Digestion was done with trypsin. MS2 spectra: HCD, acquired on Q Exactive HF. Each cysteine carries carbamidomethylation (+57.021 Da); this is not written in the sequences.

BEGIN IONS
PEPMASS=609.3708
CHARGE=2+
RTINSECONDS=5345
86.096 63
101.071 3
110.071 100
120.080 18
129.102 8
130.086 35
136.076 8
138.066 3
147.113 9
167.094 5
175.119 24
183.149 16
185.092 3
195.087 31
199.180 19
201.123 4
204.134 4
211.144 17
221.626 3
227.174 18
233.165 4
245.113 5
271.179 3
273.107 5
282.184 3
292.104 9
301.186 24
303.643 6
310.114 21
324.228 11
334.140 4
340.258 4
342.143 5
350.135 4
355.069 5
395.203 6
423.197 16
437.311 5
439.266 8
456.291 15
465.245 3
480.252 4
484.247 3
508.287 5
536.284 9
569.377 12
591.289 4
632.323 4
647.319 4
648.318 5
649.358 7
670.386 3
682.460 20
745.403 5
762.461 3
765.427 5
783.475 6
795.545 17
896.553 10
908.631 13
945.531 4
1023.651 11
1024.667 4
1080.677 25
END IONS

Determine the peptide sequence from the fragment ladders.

The precursor appears at m/z 609.3708 with charge 2+; its neutral mass is 1216.727 Da.

y ions, from the C-terminus, starting at water plus a proton (19.018):
y1 175.119: +156.101 = R
y? 456.291: +281.172 = a gap of unknown composition
y? 569.377: +113.086 = L/I
y? 682.460: +113.083 = L/I
y? 795.545: +113.085 = L/I
y? 908.631: +113.086 = L/I
y? 1023.651: +115.020 = D
y? 1080.677: +57.026 = G
From: last y ion; to: whole peptide (MH+); difference: 137.06 = H

Starting from a proton (1.007), the b series reads from the N-terminus:
b2 195.087: +194.080 = a gap consistent with G + H
b3 310.114: +115.027 = D
b4 423.197: +113.083 = L/I
b5 536.284: +113.087 = L/I
b6 649.358: +113.074 = L/I
b7 762.461: +113.103 = L/I

These singly charged ions give only part of the sequence: HGDLLLL<gap 281.172>R. Mass does not tell L from I, so L stands for either.

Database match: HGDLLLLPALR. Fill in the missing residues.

281.172 = PAL (calculated 281.174)
Calculated mass 1216.729 Da; observed 1216.727 Da.

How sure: very strong, 99%
Marked peaks:
86.096 imm L/I
110.071 imm H
167.094 a2
175.119 y1
183.149 int LP-CO
195.087 b2
199.180 int LL-CO
211.144 int LP
227.174 int LL
271.179 y2-NH3
292.104 b3-H2O
310.114 b3
324.228 int LLP
340.258 int LLL
395.203 a4
423.197 b4
437.311 int LLLP
439.266 y4-NH3
456.291 y4
508.287 a5
536.284 b5
569.377 y5
649.358 b6
682.460 y6
762.461 b7
795.545 y7
908.631 y8
1023.651 y9
1080.677 y10